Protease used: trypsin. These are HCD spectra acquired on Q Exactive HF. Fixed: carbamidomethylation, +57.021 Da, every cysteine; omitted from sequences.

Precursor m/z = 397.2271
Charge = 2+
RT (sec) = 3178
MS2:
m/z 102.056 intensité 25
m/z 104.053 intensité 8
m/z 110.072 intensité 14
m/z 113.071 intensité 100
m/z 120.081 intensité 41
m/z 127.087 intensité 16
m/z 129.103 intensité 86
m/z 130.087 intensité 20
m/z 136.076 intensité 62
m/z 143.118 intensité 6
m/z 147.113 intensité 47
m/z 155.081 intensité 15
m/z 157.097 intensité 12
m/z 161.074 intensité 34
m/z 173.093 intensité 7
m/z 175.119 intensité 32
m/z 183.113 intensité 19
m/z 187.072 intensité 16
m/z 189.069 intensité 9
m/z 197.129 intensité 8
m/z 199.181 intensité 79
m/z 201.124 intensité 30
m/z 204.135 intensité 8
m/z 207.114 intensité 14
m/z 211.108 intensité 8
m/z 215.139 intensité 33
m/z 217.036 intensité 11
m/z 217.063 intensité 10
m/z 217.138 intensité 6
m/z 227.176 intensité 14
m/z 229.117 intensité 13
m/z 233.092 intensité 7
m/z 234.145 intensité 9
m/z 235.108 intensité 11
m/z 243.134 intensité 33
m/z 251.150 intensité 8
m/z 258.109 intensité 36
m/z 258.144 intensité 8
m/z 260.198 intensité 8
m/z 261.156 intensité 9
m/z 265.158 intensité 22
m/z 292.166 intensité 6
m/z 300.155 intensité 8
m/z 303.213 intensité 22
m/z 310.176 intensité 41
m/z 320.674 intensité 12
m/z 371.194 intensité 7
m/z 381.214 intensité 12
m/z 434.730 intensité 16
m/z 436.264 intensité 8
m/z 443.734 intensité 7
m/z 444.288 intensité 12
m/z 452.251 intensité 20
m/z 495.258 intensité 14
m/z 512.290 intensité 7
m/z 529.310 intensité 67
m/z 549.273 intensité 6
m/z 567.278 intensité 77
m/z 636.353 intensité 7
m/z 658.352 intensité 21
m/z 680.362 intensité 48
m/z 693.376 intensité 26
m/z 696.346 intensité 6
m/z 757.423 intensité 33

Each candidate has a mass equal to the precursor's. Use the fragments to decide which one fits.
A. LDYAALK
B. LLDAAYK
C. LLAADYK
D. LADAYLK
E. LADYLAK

LLDAAYK, labeled B. Matching the b and y ions to the spectrum gives 4 for A, 7 for B, 5 for C, 5 for D and 3 for E.

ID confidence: 0.99
Peak labels: 147.11 is y1+ | 310.18 is y2+ | 381.21 is y3+ | 452.25 is y4+ | 567.28 is y5+ | 680.36 is y6+ | 227.18 is b2+ | 129.10 is y1-H2O+ | 130.09 is y1-NH3+ | 292.17 is y2-H2O+ | 549.27 is y5-H2O+ | 199.18 is a2+ | 258.11 is int(DAA) | 300.16 is int(LDA) | 371.19 is int(LDAA) | 136.08 is imm. Y